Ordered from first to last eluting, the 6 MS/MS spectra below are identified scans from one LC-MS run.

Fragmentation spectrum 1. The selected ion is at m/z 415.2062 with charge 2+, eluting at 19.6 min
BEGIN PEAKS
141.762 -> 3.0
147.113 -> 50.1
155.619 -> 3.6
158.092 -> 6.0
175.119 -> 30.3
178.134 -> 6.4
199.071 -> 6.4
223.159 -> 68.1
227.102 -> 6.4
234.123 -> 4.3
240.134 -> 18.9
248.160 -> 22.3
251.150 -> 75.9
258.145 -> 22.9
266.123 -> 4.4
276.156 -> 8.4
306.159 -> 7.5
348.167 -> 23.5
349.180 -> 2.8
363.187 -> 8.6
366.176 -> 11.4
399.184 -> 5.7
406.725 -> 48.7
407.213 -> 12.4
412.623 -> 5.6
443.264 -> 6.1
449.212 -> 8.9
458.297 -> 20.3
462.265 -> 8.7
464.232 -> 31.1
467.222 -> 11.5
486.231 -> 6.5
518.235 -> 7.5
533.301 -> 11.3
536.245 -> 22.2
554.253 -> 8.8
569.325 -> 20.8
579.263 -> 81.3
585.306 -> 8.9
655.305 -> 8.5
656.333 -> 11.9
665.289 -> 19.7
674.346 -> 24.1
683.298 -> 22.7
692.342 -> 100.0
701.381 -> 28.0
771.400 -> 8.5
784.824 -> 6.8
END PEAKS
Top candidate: HLDTSEK
Assignment confidence: almost certain
Next best: none
Theoretical neutral mass: 828.3977 Da
Error: +0.1 ppm
Bond coverage: 6 of 6
Protein's organism: Arabidopsis thaliana
Annotated peaks: 147.113: y1, 276.156: y2, 363.187: y3, 464.232: y4, 579.263: y5, 692.342: y6, 251.150: b2, 366.176: b3, 467.222: b4, 554.253: b5, 683.298: b6, 258.145: y2-H2O, 674.346: y6-H2O, 348.167: b3-H2O, 449.212: b4-H2O, 536.245: b5-H2O, 665.289: b6-H2O, 223.159: a2, 655.305: a6

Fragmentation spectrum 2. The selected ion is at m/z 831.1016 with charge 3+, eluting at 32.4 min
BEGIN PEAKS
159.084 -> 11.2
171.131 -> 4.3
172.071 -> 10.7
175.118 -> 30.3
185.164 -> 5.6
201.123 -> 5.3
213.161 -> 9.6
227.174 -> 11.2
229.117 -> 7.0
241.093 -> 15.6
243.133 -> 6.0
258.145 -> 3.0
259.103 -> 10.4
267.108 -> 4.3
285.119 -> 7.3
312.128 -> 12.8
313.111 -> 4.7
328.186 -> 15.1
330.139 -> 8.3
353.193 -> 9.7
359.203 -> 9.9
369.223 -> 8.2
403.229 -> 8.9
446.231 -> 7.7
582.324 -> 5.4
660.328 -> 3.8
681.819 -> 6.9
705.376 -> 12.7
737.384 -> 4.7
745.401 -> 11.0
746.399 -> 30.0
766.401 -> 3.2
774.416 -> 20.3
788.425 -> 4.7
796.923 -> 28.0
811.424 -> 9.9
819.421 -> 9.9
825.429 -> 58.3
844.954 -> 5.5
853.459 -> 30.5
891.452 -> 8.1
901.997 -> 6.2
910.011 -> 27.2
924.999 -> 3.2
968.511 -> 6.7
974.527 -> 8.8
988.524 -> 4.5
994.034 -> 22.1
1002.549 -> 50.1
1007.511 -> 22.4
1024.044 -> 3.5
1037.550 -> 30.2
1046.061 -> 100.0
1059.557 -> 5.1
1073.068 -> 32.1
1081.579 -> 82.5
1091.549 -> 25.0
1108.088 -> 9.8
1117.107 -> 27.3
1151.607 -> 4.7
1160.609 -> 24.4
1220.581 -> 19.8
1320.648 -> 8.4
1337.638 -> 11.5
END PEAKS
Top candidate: GNSAASGQLLTPTRFVWPYGGRR
Assignment confidence: almost certain
Next best: none
Theoretical neutral mass: 2490.2880 Da
Error: -2.0 ppm
Bond coverage: 12 of 22
Annotated peaks: 175.118: y1, 705.376: y6, 353.193: y6(2+), 891.452: y7, 446.231: y7(2+), 746.399: y12(2+), 796.923: y13(2+), 853.459: y14(2+), 910.011: y15(2+), 1002.549: y17(2+), 1046.061: y18(2+), 1081.579: y19(2+), 1117.107: y20(2+), 1160.609: y21(2+), 172.071: b2, 259.103: b3, 330.139: b4, 737.384: y12-H2O(2+), 844.954: y14-NH3(2+), 994.034: y17-NH3(2+), 1037.550: y18-NH3(2+), 1073.068: y19-NH3(2+), 1108.088: y20-H2O(2+), 1151.607: y21-H2O(2+), 241.093: b3-H2O, 312.128: b4-H2O, 313.111: b4-NH3, 825.429: prec-NH3(3+), 227.174: int(LL)

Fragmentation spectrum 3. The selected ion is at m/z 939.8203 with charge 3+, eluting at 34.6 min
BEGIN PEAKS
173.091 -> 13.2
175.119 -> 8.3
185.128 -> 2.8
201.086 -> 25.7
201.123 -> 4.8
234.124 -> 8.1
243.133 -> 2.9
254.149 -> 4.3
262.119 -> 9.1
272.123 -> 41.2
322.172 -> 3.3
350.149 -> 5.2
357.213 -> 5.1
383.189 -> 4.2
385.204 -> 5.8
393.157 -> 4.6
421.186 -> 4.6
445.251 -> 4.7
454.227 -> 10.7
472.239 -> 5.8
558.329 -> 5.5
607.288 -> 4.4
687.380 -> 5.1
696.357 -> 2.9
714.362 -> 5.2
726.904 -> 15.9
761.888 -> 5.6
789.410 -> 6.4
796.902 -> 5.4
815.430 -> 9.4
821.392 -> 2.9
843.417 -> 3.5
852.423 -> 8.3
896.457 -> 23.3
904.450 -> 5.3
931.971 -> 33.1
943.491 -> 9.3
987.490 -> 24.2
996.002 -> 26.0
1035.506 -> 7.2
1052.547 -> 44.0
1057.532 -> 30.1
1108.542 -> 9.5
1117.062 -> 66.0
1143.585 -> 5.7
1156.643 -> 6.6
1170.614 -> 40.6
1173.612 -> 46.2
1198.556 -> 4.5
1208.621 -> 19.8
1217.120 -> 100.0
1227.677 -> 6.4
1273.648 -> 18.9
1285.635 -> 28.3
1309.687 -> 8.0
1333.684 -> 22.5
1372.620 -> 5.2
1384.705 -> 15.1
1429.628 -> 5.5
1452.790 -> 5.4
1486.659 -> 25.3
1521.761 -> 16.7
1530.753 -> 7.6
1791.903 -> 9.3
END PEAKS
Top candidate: AEALSLELQAAQAHVDNLQQELAQAR
Assignment confidence: highly likely
Next best: none
Theoretical neutral mass: 2816.4417 Da
Error: -0.9 ppm
Bond coverage: 20 of 25
Annotated peaks: 175.119: y1, 445.251: y4, 558.329: y5, 687.380: y6, 815.430: y7, 943.491: y8, 1170.614: y10, 1285.635: y11, 1384.705: y12, 1521.761: y13, 796.902: y14(2+), 1791.903: y16, 896.457: y16(2+), 931.971: y17(2+), 996.002: y18(2+), 1052.547: y19(2+), 1117.062: y20(2+), 1173.612: y21(2+), 1217.120: y22(2+), 1273.648: y23(2+), 201.086: b2, 272.123: b3, 385.204: b4, 472.239: b5, 714.362: b7, 852.423: y15-NH3(2+), 987.490: y18-NH3(2+), 1108.542: y20-NH3(2+), 454.227: b5-H2O, 696.357: b7-H2O, 1208.621: b12-NH3, 1057.532: b20-NH3(2+), 173.091: a2, 357.213: a4, 185.128: int(AL), 201.123: int(LS), 243.133: int(LE)

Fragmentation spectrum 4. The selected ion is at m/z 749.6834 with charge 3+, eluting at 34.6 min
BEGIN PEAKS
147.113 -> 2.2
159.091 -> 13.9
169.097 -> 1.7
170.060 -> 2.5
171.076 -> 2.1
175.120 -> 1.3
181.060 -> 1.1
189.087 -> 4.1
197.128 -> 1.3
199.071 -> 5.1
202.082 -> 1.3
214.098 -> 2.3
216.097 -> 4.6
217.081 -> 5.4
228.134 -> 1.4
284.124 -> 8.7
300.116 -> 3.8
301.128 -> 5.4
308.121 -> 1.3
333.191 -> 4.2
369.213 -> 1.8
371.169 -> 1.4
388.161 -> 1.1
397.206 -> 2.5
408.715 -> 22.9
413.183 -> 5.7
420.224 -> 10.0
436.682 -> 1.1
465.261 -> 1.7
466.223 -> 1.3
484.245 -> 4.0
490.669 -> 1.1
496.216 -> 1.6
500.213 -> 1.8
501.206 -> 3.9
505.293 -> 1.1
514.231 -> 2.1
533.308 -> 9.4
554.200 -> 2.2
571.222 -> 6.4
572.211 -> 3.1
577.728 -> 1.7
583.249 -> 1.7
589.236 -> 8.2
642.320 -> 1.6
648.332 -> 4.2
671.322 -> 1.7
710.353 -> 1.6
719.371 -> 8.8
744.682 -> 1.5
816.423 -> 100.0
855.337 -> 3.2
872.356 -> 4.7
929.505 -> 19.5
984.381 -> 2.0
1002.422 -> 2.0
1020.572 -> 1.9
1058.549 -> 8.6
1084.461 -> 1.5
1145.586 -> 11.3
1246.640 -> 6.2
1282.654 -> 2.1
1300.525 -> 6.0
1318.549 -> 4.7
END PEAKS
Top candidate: WNSNSPWETSELPADLSWK
Assignment confidence: almost certain
Next best: none
Theoretical neutral mass: 2246.0280 Da
Error: +0.2 ppm
Bond coverage: 14 of 18
Annotated peaks: 147.113: y1, 333.191: y2, 420.224: y3, 533.308: y4, 648.332: y5, 719.371: y6, 816.423: y7, 408.715: y7(2+), 929.505: y8, 465.261: y8(2+), 1058.549: y9, 1145.586: y10, 1246.640: y11, 301.128: b2, 388.161: b3, 589.236: b5, 571.222: b5-H2O, 572.211: b5-NH3, 855.337: b7-NH3, 984.381: b8-NH3, 1300.525: b11-H2O, 169.097: int(PA), 171.076: int(TS-H2O), 189.087: int(TS), 199.071: int(SE-H2O), 202.082: int(NS), 217.081: int(SE), 284.124: int(PAD), 371.169: int(SPW), 397.206: int(LPAD), 413.183: int(PWE), 500.213: int(SPWE), 514.231: int(PWET), 159.091: immonium W

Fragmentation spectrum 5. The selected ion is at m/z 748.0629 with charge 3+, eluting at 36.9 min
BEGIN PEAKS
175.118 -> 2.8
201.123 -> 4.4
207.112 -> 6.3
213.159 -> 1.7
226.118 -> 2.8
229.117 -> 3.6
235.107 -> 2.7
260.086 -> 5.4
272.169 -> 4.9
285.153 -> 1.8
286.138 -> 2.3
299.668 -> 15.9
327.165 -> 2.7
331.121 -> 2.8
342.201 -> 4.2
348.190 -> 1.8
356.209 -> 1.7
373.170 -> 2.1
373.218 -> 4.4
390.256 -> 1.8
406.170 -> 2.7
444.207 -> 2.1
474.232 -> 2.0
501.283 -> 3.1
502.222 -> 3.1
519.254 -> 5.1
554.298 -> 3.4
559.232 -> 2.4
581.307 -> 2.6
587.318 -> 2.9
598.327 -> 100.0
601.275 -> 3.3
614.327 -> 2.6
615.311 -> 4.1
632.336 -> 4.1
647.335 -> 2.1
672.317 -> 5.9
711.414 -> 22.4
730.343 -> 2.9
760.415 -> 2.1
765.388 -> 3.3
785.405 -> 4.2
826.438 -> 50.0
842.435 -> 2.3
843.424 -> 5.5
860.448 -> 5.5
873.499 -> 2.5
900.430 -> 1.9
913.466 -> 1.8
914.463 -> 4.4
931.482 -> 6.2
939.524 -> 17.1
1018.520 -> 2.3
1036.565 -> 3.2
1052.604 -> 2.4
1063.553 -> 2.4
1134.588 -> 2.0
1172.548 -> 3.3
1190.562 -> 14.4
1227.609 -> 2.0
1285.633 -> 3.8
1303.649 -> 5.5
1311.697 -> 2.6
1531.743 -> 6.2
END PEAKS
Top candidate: SFGNLLDLASGDLLDIPQTPR
Assignment confidence: almost certain
Next best: none
Theoretical neutral mass: 2241.1641 Da
Error: +1.2 ppm
Bond coverage: 15 of 20
Annotated peaks: 175.118: y1, 272.169: y2, 373.218: y3, 598.327: y5, 299.668: y5(2+), 711.414: y6, 356.209: y6(2+), 826.438: y7, 939.524: y8, 1052.604: y9, 235.107: b2, 406.170: b4, 519.254: b5, 632.336: b6, 860.448: b8, 931.482: b9, 1018.520: b10, 1190.562: b12, 1303.649: b13, 1531.743: b15, 581.307: y5-NH3, 647.335: y12-H2O(2+), 502.222: b5-NH3, 614.327: b6-H2O, 615.311: b6-NH3, 730.343: b7-NH3, 842.435: b8-H2O, 843.424: b8-NH3, 913.466: b9-H2O, 914.463: b9-NH3, 1172.548: b12-H2O, 1285.633: b13-H2O, 207.112: a2, 201.123: int(LD-CO), 226.118: int(PQ), 229.117: int(LD), 260.086: int(SGD), 285.153: int(GNL), 286.138: int(GDL), 327.165: int(PQT), 331.121: int(ASGD), 342.201: int(LLD), 373.170: int(SGDL)

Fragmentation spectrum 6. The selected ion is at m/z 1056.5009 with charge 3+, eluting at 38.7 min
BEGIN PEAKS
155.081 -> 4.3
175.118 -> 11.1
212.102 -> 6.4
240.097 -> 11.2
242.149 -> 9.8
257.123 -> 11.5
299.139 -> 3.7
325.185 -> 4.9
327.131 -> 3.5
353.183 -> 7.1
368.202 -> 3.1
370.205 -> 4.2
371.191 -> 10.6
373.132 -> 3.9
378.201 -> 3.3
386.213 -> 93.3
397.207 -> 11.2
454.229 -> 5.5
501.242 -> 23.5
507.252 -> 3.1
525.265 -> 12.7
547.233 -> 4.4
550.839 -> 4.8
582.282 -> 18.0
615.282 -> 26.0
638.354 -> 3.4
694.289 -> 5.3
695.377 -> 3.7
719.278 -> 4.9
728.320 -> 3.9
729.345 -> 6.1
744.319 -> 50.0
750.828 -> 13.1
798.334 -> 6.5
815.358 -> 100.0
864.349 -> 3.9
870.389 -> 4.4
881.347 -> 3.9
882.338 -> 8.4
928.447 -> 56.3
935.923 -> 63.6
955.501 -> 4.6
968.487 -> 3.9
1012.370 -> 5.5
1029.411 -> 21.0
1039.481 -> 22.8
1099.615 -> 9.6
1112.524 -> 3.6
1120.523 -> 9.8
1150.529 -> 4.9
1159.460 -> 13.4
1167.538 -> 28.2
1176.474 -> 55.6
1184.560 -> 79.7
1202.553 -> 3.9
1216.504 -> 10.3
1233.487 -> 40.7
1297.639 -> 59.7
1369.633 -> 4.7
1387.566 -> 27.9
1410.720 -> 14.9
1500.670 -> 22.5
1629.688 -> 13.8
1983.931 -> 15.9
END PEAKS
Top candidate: MPGNFGDYFFGPGLEQLIQQLAENDPNR
Assignment confidence: highly likely
Next best: PMGNFGDYFFGPGLEQLIQQLAENDPNR (less likely)
These differ by one swap of neighbours.
Theoretical neutral mass: 3166.4818 Da
Error: -0.3 ppm
Bond coverage: 19 of 27
Annotated peaks (first sequence): 175.118: y1, 386.213: y3, 501.242: y4, 615.282: y5, 744.319: y6, 815.358: y7, 928.447: y8, 1184.560: y10, 1297.639: y11, 1410.720: y12, 547.233: b5, 719.278: b7, 882.338: b8, 1029.411: b9, 1176.474: b10, 1233.487: b11, 1387.566: b13, 1500.670: b14, 1629.688: b15, 1983.931: b18, 368.202: y3-H2O, 299.139: y5-H2O(2+), 798.334: y7-NH3, 1039.481: y9-NH3, 1167.538: y10-NH3, 1012.370: b9-NH3, 1159.460: b10-NH3, 155.081: int(PG), 212.102: int(PN), 242.149: int(QL), 257.123: int(QQ), 325.185: int(GPGL), 327.131: int(NDP), 353.183: int(LEQ-H2O), 370.205: int(IQQ), 371.191: int(LEQ), 397.207: int(PGLE), 525.265: int(PGLEQ)

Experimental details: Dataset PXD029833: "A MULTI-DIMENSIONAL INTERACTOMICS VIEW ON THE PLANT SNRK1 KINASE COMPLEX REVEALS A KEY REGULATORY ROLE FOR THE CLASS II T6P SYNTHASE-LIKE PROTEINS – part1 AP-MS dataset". Sample from Arabidopsis thaliana. GSrhino tag affinity purification on IgG magnetic beads from total protein extracts (some with DSP cross-linking or digitonin, or TAP), on-bead or in-solution Trypsin/Lys-C digestion, label-free LC-MS/MS on LTQ Orbitrap Velos or Q Exactive. For digestion, trypsin was used.